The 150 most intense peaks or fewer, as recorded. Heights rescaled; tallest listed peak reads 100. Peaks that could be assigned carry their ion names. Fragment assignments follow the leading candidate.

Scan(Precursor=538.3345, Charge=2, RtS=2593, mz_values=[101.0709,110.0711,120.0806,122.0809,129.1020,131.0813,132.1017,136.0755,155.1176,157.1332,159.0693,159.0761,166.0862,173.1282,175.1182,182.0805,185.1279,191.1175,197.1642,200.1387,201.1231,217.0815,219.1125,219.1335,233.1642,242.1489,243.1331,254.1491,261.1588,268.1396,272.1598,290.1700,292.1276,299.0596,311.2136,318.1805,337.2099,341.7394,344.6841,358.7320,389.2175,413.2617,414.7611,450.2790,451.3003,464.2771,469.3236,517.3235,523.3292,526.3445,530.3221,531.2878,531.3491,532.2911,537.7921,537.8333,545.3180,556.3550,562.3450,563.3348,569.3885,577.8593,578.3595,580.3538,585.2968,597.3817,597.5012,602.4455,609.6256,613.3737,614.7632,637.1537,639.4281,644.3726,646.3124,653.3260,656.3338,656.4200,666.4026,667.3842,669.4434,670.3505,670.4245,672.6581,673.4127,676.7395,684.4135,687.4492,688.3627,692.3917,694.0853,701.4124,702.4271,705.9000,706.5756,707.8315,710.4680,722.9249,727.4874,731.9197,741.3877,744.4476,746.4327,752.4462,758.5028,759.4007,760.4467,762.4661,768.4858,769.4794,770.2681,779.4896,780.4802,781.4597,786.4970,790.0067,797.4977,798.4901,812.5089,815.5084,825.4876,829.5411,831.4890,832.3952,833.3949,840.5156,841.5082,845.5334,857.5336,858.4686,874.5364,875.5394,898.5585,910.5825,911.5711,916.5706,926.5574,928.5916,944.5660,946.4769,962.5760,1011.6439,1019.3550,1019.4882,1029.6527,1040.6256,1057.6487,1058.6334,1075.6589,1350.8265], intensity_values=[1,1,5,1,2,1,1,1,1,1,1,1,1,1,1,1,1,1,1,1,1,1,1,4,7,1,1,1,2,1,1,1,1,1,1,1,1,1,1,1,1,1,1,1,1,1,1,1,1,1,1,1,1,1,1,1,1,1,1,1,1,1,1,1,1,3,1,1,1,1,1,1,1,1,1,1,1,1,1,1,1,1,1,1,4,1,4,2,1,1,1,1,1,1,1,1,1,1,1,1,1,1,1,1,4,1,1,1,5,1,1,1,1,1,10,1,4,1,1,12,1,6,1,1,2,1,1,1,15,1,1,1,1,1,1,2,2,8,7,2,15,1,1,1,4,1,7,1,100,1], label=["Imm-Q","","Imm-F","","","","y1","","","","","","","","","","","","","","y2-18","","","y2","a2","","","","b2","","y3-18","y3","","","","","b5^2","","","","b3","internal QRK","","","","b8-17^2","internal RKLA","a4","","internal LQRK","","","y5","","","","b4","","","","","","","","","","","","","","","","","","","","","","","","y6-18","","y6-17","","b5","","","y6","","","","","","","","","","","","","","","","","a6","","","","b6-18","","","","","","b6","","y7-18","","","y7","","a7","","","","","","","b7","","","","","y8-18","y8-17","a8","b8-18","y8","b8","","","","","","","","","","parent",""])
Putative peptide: FLQRKLASL (prob. 99%)
Modified residues: none; Precursor mass error: -0.5 ppm; Explained intensity: 75%; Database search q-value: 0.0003; Protein: Vacuolar protein sorting-associated protein 18 homolog (VPS18, Q9P253); Location: 472-480; Measured neutral mass: 1074.654 Da; Order not shown by the fragments: none

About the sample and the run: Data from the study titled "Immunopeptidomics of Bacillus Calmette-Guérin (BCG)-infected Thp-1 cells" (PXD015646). Sample conditions: organism: Homo sapiens infected with Mycobacterium bovis BCG; strain: THP-1; material: macrophage-like cells (PMA-differentiated); treatment: infection with BCG-GFP; extract: HLA class I-bound peptides (W6/32 immunoprecipitation); fraction: pooled odd HPLC fractions. Digestion: none; peptides measured without protease treatment. The measurements were made on Orbitrap Fusion Lumos.